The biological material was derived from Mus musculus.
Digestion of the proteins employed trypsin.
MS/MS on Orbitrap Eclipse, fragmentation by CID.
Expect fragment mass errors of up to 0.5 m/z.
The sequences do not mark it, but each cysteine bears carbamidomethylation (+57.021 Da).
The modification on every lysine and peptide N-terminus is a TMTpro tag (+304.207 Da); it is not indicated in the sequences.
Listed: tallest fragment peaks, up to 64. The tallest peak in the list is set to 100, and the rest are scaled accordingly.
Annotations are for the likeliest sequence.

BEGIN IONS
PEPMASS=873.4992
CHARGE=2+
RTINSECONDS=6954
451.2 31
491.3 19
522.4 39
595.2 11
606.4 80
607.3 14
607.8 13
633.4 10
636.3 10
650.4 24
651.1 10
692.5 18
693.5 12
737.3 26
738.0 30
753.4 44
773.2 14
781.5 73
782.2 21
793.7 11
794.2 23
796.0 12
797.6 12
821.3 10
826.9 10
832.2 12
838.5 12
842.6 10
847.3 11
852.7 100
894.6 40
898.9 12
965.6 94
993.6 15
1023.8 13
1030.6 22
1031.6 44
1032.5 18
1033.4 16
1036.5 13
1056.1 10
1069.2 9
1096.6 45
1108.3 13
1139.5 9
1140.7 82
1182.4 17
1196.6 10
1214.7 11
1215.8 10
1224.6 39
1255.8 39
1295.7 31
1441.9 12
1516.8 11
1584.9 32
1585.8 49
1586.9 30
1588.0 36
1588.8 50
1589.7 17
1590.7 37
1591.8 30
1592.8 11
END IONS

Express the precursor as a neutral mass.
(m/z − 1.00728) × 2 = 1744.984 Da.

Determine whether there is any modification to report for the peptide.
Nope.

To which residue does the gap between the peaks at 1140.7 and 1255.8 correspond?
For a gap of 115.1, the match is aspartate (D), with residue mass 115.0.

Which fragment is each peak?
m/z 451.2: y1+ +K
m/z 522.4: y2+ +A
m/z 650.4: y3+ +Q
m/z 781.5: y4+ +M
m/z 894.6: y5+ +I
m/z 993.6: y6+ +V
m/z 1140.7: y7+ +F
m/z 1255.8: y8+ +D
m/z 491.3: b1+ +W
m/z 606.4: b2+ +D
m/z 753.4: b3+ +F
m/z 965.6: b5+ +VI
m/z 1096.6: b6+ +M
m/z 1224.6: b7+ +Q
m/z 1295.7: b8+ +A
m/z 633.4: y3-NH3+
m/z 607.3: b2+ isotope

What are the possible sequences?
WDFVIMQAK, confident, 99%

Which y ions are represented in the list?
y1, y2, y3, y4, y5, y6, y7 and y8.

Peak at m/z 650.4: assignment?
The ion y3+ accounts for m/z 650.4: the last 3 residues (QAK), charge 1+.